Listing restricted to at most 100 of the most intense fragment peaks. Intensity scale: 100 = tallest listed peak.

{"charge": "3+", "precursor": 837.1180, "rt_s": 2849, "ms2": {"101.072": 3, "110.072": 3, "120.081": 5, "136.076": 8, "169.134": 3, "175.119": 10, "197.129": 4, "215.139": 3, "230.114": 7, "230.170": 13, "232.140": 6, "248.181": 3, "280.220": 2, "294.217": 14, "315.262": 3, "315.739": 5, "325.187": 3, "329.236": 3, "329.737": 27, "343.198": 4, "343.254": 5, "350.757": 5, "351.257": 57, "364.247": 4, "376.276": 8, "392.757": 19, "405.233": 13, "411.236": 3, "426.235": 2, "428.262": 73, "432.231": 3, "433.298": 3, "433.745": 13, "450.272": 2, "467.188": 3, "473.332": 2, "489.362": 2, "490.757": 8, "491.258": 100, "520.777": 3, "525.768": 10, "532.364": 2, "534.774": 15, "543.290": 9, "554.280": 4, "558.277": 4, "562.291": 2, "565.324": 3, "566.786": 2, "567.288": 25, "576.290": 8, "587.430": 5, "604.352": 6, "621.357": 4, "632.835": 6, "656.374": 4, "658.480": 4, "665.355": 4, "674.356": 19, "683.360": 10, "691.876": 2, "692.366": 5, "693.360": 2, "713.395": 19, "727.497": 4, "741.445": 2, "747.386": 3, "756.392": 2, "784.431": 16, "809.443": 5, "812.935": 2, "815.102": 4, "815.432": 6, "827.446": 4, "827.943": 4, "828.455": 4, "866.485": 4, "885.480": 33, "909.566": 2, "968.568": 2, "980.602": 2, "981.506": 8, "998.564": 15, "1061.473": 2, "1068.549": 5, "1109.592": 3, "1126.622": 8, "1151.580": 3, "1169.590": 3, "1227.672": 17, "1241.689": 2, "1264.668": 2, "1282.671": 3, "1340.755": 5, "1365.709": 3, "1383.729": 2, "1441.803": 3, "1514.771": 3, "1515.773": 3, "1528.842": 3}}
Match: [TMT6plex]-K[TMT6plex]AC[Trioxidation]GDSTLTQITAGLDPVGR
Conf.: fairly high, 90%
Precursor error: +2.5 ppm; Bonds covered: 18 of 19; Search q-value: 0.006; Protein match: Guanine nucleotide-binding protein G(I)/G(S)/G(T) subunit beta-2 (Gnb2, P54313); Residues: 23-42; Species: Rattus norvegicus; Precursor neutral mass: 2508.332 Da; Order not fixed by the main ion series: P17-V18
Peak assignments:
| m/z | ion |
|---|---|
| 101.072 | immonium Q |
| 169.134 | PV-CO internal |
| 175.119 | y1 |
| 197.129 | PV internal |
| 215.139 | TL internal |
| 230.114 | TQ internal |
| 230.170 | whole tag |
| 232.140 | y2 |
| 294.217 | b1(2+) |
| 325.187 | LTQ-H2O internal |
| 329.737 | b2(2+) |
| 343.198 | LTQ internal |
| 405.233 | b3(2+) |
| 411.236 | y4-NH3 |
| 428.262 | y4 |
| 433.745 | b4(2+) |
| 491.258 | b5(2+) |
| 525.768 | b6-H2O(2+) |
| 534.774 | b6(2+) |
| 543.290 | y5 |
| 576.290 | b7-H2O(2+) |
| 587.430 | b1 |
| 632.835 | b8-H2O(2+) |
| 656.374 | y6 |
| 683.360 | b9-H2O(2+) |
| 692.366 | b9(2+) |
| 713.395 | y7 |
| 747.386 | b10-H2O(2+) |
| 756.392 | b10(2+) |
| 784.431 | y8 |
| 812.935 | b11(2+) |
| 866.485 | b4 |
| 885.480 | y9 |
| 981.506 | b5 |
| 998.564 | y10 |
| 1068.549 | b6 |
| 1109.592 | y11-NH3 |
| 1126.622 | y11 |
| 1151.580 | b7-H2O |
| 1169.590 | b7 |
| 1227.672 | y12 |
| 1264.668 | b8-H2O |
| 1282.671 | b8 |
| 1340.755 | y13 |
| 1365.709 | b9-H2O |
| 1383.729 | b9 |
| 1441.803 | y14 |
| 1528.842 | y15 |

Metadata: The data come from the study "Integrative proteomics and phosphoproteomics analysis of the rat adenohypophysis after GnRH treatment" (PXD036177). The sample was taken from Rattus norvegicus. Experimental condition: material: adenohypophysis; multiplexed conditions: negative control and GnRH (gonadorelin) treated. The proteins were cleaved with trypsin. Precursors were fragmented using HCD; instrument: Q Exactive HF.